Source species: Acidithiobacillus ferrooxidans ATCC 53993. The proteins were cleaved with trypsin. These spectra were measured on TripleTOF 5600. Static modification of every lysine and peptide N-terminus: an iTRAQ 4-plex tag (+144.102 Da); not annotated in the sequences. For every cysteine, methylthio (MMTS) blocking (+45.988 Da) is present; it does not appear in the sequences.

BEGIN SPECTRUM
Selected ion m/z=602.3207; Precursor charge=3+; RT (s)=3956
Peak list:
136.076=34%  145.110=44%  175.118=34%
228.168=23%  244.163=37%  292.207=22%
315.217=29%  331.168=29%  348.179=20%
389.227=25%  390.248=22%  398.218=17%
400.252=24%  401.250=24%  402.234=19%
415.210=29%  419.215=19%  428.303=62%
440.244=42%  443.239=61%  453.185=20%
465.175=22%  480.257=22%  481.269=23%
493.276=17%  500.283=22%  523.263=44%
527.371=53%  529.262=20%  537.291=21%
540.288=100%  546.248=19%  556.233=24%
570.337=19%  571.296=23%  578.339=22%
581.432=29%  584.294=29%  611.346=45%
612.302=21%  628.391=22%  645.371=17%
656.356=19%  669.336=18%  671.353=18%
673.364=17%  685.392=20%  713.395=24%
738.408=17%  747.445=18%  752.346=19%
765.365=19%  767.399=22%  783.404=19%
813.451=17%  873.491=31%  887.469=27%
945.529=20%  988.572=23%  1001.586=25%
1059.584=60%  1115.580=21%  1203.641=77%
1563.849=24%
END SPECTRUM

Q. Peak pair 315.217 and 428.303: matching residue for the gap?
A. The match is leucine or isoleucine (L/I): gap 113.086, residue mass 113.084.

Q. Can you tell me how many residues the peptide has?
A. A total of 15 residues.

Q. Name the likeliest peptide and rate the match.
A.
1. VALVYGQM[Oxidation]NEPPGNR - high

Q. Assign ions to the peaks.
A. 540.288 -> y5+ | 428.303 -> b3+ | 443.239 -> y4+ | 527.371 -> b4+ | 523.263 -> y5-NH3+ | 145.110 -> cleaved tag | 136.076 -> imm(Y) | 175.118 -> y1+ | 315.217 -> b2+ | 765.365 -> y7-H2O+ | 669.336 -> y6+ | 747.445 -> b6+

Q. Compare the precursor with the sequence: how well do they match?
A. A theoretical m/z of 602.3093 puts the error at +19.0 ppm.

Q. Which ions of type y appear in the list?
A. y1, y4, y5 and y6.